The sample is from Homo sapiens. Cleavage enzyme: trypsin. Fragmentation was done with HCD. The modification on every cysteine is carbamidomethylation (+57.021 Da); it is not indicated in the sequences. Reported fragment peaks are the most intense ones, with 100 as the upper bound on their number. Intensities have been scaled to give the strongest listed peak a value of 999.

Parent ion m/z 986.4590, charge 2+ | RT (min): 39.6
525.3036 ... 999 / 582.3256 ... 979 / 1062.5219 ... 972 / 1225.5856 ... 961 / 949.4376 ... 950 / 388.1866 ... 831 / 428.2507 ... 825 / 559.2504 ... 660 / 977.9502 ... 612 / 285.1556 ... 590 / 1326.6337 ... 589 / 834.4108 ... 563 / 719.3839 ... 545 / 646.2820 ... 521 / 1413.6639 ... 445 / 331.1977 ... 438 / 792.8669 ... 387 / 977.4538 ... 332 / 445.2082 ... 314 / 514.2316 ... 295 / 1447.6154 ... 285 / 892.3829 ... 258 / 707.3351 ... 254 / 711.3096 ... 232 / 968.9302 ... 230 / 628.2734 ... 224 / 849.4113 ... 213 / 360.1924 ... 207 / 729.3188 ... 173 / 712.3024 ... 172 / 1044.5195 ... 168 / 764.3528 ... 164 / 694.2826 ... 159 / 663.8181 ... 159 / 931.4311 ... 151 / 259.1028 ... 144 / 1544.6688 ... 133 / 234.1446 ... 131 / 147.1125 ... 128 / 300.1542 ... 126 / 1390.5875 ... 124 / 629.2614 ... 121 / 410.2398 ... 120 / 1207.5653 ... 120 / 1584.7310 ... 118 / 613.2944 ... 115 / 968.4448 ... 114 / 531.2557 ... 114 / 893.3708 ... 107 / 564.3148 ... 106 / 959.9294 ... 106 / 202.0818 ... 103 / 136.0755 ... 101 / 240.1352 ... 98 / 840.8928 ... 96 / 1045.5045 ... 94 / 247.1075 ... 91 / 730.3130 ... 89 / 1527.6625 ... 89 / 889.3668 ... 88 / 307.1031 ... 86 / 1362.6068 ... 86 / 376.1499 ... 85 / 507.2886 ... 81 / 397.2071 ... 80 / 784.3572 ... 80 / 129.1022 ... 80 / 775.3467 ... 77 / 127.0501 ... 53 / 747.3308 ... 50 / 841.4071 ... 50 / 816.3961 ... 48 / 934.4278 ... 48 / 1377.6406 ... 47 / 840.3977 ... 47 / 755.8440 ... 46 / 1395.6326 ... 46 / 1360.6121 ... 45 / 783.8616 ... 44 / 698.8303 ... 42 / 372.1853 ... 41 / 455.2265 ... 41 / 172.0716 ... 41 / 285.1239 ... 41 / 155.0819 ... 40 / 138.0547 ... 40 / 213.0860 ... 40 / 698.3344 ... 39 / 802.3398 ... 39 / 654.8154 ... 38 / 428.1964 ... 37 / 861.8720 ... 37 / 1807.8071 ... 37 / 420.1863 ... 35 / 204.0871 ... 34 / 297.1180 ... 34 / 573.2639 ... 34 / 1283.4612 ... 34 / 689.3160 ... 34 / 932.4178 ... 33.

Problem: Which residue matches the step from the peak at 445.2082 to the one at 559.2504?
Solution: Gap 114.0422: asparagine (N), residue mass 114.0429.

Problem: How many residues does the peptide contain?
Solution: 18 amino acid residues.

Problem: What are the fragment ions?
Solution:
525.3036 → y5
582.3256 → y6
1062.5219 → y10
1225.5856 → y11
949.4376 → y9
388.1866 → b3
428.2507 → y4
559.2504 → b5
977.9502 → p-17^2+
285.1556 → internal LGN
1326.6337 → y12
834.4108 → y8
719.3839 → y7
646.2820 → b6
1413.6639 → y13
331.1977 → y3
792.8669 → y15^2+
977.4538 → p-18^2+
445.2082 → b4
1447.6154 → b13
892.3829 → b8-18
707.3351 → y13^2+
628.2734 → b6-18
849.4113 → y16^2+
360.1924 → a3
729.3188 → b7-18
1044.5195 → y10-18
764.3528 → y14^2+
663.8181 → y12^2+
931.4311 → y9-18
259.1028 → internal GNS
1544.6688 → b14
234.1446 → y2
147.1125 → y1
1390.5875 → b12
629.2614 → b6-17
410.2398 → y4-18
1207.5653 → y11-18
1584.7310 → y15
613.2944 → y11^2+
531.2557 → a5
893.3708 → b8-17
564.3148 → y6-18
202.0818 → internal NS
136.0755 → Y immonium
840.8928 → y16-17^2+
1045.5045 → y10-17
247.1075 → a2
507.2886 → y5-18
784.3572 → y15-17^2+
129.1022 → y1-18
747.3308 → b7
816.3961 → y8-18
840.3977 → y16-18^2+
755.8440 → y14-17^2+
783.8616 → y15-18^2+
698.8303 → y13-18^2+ iso1
372.1853 → internal LGNS
172.0716 → internal GN
155.0819 → internal GP
698.3344 → y13-18^2+
654.8154 → y12-18^2+
1807.8071 → b17-18
932.4178 → y9-17

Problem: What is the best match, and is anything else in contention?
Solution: [Gln->pyro-Glu]-QYLGNSTYLDDHGPPPSK
Confidence: 0.99
Alternative assignments: none